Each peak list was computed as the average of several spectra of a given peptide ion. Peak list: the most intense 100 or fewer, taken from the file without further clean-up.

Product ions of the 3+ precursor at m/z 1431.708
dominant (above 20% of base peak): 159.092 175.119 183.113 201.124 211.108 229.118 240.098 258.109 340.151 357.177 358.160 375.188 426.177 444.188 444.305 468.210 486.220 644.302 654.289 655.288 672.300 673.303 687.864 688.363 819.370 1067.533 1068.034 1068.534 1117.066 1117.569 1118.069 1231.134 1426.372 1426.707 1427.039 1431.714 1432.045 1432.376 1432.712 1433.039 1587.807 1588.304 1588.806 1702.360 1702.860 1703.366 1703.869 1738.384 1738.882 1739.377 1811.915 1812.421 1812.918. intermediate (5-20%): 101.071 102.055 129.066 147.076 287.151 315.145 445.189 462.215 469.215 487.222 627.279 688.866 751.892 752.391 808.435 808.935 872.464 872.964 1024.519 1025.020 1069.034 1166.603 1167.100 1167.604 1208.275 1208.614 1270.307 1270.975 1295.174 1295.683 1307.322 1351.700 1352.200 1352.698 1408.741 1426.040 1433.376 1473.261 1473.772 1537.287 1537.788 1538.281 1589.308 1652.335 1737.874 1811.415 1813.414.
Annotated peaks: 175.119 [y1 +R] | 444.305 [y3 +LR] | 687.864 [y11²⁺] | 751.892 [y12²⁺ +Q] | 808.435 [y13²⁺ +L] | 872.464 [y14²⁺ +Q] | 1067.533 [y18²⁺] | 1117.066 [y19²⁺ +V] | 1166.603 [y20²⁺ +V] | 1351.700 [y23²⁺ +NKQ] | 1537.287 [y26²⁺ +EEL] | 1587.807 [y27²⁺ +T] | 1702.360 [y29²⁺ +TQ] | 1737.874 [y30²⁺ +A] | 1811.415 [y31²⁺ +F] | 229.118 [b2 +EV] | 358.160 [b3 +E] | 486.220 [b4 +Q] | 672.300 [b5 +W] | 819.370 [b6 +F] | 211.108 [b2-H2O] | 340.151 [b3-H2O] | 468.210 [b4-H2O] | 654.289 [b5-H2O] | 102.055 [a1] | 201.124 [a2] | 644.302 [a5] | 1431.714 [precursor³⁺] | 240.098 [int EQ-H2O] | 258.109 [int EQ] | 287.151 [int QW-CO] | 315.145 [int QW] | 357.177 [int VEQ] | 426.177 [int EQW-H2O] | 444.188 [int EQW] | 462.215 [int QWF] | 101.071 [imm(Q)] | 159.092 [imm(W)] | 469.215 [b4-H2O M+1] | 487.222 [b4 M+1] | 655.288 [b5-H2O M+1] | 673.303 [b5 M+1] | 688.363 [y11²⁺ M+1] | 688.866 [y11²⁺ M+2] | 752.391 [y12²⁺ M+1] | 808.935 [y13²⁺ M+1] | 872.964 [y14²⁺ M+1] | 1068.034 [y18²⁺ M+1] | 1068.534 [y18²⁺ M+2] | 1069.034 [y18²⁺ M+3] | 1117.569 [y19²⁺ M+1] | 1118.069 [y19²⁺ M+2] | 1167.100 [y20²⁺ M+1] | 1167.604 [y20²⁺ M+2] | 1352.200 [y23²⁺ M+1] | 1352.698 [y23²⁺ M+2] | 1432.045 [precursor³⁺ M+1] | 1432.376 [precursor³⁺ M+2] | 1432.712 [precursor³⁺ M+3] | 1537.788 [y26²⁺ M+1] | 1538.281 [y26²⁺ M+2] | 1588.304 [y27²⁺ M+1] | 1588.806 [y27²⁺ M+2] | 1589.308 [y27²⁺ M+3] | 1702.860 [y29²⁺ M+1] | 1703.366 [y29²⁺ M+2] | 1703.869 [y29²⁺ M+3] | 1738.384 [y30²⁺ M+1] | 1738.882 [y30²⁺ M+2] | 1739.377 [y30²⁺ M+3] | 1811.915 [y31²⁺ M+1] | 1812.421 [y31²⁺ M+2] | 1812.918 [y31²⁺ M+3]
Best candidate: EVEQWFATQTEELNKQVVSSSEQLQSC(+57.02)QAEIIELRR
How sure: 99%
Lower-ranked matches: none
PTMs: carbamidomethylation on C27 | Explained intensity: 80% | Cleavages seen: 18 of 35

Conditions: Sample source (organism): Homo sapiens. Fragmentation was done with HCD.